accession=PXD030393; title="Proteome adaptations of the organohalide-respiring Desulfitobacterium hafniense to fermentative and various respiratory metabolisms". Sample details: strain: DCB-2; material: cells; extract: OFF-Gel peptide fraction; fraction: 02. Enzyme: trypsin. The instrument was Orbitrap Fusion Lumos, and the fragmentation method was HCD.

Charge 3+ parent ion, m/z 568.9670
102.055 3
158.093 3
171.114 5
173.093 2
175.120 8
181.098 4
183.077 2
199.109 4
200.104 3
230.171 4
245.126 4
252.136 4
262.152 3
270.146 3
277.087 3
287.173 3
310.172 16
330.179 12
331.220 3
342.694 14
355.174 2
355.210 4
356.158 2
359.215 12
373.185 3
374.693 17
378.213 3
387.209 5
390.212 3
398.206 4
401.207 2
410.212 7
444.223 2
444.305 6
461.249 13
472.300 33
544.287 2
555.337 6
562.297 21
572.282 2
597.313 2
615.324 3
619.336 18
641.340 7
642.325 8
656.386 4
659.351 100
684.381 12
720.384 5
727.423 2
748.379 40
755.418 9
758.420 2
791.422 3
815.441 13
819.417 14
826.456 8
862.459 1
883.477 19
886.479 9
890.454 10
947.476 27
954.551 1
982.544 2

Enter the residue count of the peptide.
The peptide has 14 residues.

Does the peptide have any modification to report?
Yes: a TMT 6/10/11-plex tag on the N-terminus and oxidation on M3.

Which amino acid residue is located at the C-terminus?
R, that is, arginine.

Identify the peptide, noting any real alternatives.
1. [TMT6plex]-EIM[Oxidation]EAAGVPTAQSR: 0.99

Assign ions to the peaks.
| m/z | ion |
|---|---|
| 102.055 | Imm-E |
| 158.093 | y_1-NH3 |
| 171.114 | int(PT-CO) |
| 173.093 | int(TA) |
| 175.120 | y_1 |
| 181.098 | int(PT-H2O) |
| 199.109 | int(PT) |
| 200.104 | int(AQ) |
| 230.171 | whole tag |
| 245.126 | y_2-NH3 |
| 252.136 | int(PTA-H2O) |
| 262.152 | y_2 |
| 270.146 | int(PTA) |
| 277.087 | int(M[Oxidation]E) |
| 330.179 | y_6 2+ |
| 331.220 | a_1 |
| 359.215 | b_1 |
| 373.185 | y_3-NH3 |
| 390.212 | y_3 |
| 398.206 | int(PTAQ) |
| 444.223 | y_4-NH3 |
| 444.305 | a_2 |
| 461.249 | y_4 |
| 472.300 | b_2 |
| 544.287 | y_5-H2O |
| 555.337 | b_3-CH4SO |
| 562.297 | y_5 |
| 619.336 | b_3 |
| 641.340 | y_6-H2O |
| 642.325 | y_6-NH3 |
| 659.351 | y_6 |
| 684.381 | b_4-CH4SO |
| 720.384 | a_4 |
| 748.379 | b_4 |
| 755.418 | b_5-CH4SO |
| 758.420 | y_7 |
| 791.422 | a_5 |
| 815.441 | y_8 |
| 819.417 | b_5 |
| 826.456 | b_6-CH4SO |
| 862.459 | a_6 |
| 883.477 | b_7-CH4SO |
| 886.479 | y_9 |
| 890.454 | b_6 |
| 947.476 | b_7 |
| 982.544 | b_8-CH4SO |

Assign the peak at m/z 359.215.
mz=359.215; ion=b_1; description=the first residue (E), charge 1+